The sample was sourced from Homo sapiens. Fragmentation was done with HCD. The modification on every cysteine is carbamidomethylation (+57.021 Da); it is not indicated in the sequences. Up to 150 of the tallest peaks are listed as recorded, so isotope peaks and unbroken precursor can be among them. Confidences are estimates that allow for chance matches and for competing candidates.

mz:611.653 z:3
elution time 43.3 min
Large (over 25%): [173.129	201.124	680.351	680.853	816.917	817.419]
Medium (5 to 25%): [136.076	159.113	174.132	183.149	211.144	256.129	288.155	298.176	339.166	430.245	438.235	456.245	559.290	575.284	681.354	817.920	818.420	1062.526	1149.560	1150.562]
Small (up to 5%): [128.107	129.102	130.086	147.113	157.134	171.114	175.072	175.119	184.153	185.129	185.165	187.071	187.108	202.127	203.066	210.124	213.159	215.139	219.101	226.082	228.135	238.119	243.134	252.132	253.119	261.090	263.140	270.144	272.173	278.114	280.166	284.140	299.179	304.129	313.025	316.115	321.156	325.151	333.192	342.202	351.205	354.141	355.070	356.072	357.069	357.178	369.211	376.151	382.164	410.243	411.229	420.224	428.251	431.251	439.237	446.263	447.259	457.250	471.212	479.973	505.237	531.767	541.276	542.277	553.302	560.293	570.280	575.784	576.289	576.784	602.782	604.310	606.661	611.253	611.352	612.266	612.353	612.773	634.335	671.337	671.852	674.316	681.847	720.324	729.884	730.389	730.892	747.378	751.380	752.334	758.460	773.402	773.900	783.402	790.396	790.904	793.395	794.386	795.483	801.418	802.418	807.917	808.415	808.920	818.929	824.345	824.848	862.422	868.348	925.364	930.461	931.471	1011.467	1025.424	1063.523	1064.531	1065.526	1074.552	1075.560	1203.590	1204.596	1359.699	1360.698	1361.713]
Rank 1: SLSSVPISPYKDEPWK
Confidence in the match: 99%
Competing matches: none found
Modifications: none | Formula: C85H129N19O26 | Monoisotopic mass: 1831.9356 Da | Matched intensity: 77% | Protein: Small ribosomal subunit protein mS40 (MRPS18B, Q9Y676) | Residues: 42-57 | Measured neutral mass: 1831.937 Da
Fragment annotation: a2 at 173.13 | b2 at 201.12 | y11^2 at 680.35 | y14^2 at 816.92 | y11^2 isotope at 680.85 | y14^2 isotope at 817.42 | y14^2 2nd isotope at 817.92 | y11^2 2nd isotope at 681.35 | y3 at 430.25 | internal PIS at 298.18 | a2 isotope at 174.13 | internal PI-28 at 183.15 | internal SV-28 at 159.11 | y4 at 559.29 | y8 at 1062.53 | y9 at 1149.56 | y9^2 at 575.28 | internal PI at 211.14 | b3 at 288.16 | b5-18 at 456.25 | y14^2 3rd isotope at 818.42 | imm Y at 136.08 | y9 isotope at 1150.56 | y8 isotope at 1063.52 | y4-18 at 541.28 | b4-18 at 357.18 | y11 isotope at 1360.70 | y11 at 1359.70 | y13^2 isotope at 773.90 | y1 at 147.11 | b3-18 at 270.14 | b2 isotope at 202.13 | y9^2 isotope at 575.78 | y12^2 at 729.88 | y1-18 at 129.10 | y13^2 at 773.40 | y8 2nd isotope at 1064.53 | internal PIS isotope at 299.18 | internal SV at 187.11 | y12^2 2nd isotope at 730.89 | y12^2 isotope at 730.39 | b5-18 isotope at 457.25 | internal PW at 284.14 | y1-17 at 130.09 | y2 at 333.19 | y5 at 674.32 | y3 isotope at 431.25 | internal PIS-18 at 280.17 | internal SS at 175.07 | y11 2nd isotope at 1361.71 | y8^2 at 531.77 | y4 isotope at 560.29 | y14-18^2 at 807.92 | b6-18 at 553.30 | y4-18 isotope at 542.28 | y14-18^2 isotope at 808.42 | internal PI-28 isotope at 184.15 | y9^2 2nd isotope at 576.29 | y8 3rd isotope at 1065.53